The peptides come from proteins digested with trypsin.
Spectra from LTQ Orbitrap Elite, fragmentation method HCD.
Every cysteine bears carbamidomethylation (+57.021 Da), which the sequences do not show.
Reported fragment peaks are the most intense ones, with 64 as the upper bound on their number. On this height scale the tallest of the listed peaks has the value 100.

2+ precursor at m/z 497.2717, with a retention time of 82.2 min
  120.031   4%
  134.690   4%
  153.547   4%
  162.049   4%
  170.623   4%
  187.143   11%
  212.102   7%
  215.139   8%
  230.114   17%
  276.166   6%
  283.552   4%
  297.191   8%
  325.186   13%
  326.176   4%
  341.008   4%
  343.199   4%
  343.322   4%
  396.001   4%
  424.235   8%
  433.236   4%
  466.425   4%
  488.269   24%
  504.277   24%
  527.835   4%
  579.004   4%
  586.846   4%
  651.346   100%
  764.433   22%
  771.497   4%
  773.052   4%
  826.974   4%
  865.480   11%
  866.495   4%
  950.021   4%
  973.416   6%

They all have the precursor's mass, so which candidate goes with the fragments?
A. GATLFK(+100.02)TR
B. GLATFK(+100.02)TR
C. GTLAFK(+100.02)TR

Pick A, GATLFK(+100.02)TR. Matching the b and y ions to the spectrum gives 9 for A, 5 for B and 5 for C.

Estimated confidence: near certain
Peaks accounted for:
  187.143 internal-TL-CO
  212.102 b3-H2O
  215.139 internal-TL
  230.114 b3
  276.166 y2
  325.186 b4-H2O
  326.176 y4²⁺
  343.199 b4
  424.235 y6-H2O²⁺
  433.236 y6²⁺
  488.269 precursor-H2O²⁺
  504.277 y3
  651.346 y4
  764.433 y5
  865.480 y6